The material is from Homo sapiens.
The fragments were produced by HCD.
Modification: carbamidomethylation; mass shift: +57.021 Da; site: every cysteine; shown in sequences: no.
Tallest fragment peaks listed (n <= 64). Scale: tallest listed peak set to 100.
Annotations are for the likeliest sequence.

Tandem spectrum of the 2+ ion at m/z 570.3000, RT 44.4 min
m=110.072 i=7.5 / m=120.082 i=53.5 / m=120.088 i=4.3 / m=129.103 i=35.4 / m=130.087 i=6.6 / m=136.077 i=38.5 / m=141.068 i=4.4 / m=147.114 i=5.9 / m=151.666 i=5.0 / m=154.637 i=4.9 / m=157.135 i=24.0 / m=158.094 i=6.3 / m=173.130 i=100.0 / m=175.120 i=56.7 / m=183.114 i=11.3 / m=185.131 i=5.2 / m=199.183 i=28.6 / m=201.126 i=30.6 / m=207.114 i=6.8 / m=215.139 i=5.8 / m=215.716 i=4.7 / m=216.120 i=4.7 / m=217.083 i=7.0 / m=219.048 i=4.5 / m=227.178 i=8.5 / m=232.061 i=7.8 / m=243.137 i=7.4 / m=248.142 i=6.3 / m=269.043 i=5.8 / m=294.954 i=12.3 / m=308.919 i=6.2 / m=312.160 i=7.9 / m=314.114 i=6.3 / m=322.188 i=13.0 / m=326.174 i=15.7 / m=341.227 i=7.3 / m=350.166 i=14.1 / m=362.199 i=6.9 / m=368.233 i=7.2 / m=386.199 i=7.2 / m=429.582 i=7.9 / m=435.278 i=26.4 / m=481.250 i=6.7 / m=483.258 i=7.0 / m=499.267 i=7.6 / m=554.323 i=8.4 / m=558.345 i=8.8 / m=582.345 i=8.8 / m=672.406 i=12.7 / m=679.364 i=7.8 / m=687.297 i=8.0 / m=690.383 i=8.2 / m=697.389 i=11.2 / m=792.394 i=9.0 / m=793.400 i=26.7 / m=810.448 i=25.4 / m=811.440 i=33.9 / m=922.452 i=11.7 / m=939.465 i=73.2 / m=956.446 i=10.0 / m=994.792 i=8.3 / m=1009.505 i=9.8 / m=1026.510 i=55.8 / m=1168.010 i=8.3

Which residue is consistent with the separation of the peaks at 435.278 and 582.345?
The observed gap, 147.067, agrees with the residue mass of phenylalanine (F), 147.068.

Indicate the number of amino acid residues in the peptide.
Residue count: 9.

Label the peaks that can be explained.
175.120 (y1); 322.188 (y2); 435.278 (y3); 582.345 (y4); 939.465 (y7); 1026.510 (y8); 201.126 (b2); 158.094 (y1-NH3); 679.364 (y5-NH3); 793.400 (y6-NH3); 922.452 (y7-NH3); 183.114 (b2-H2O); 312.160 (b3-H2O); 173.130 (a2); 217.083 (internal-SE); 120.082 (immonium F)

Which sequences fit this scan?
ISENNFLFR
Probability: 99%
Not ruled out: none close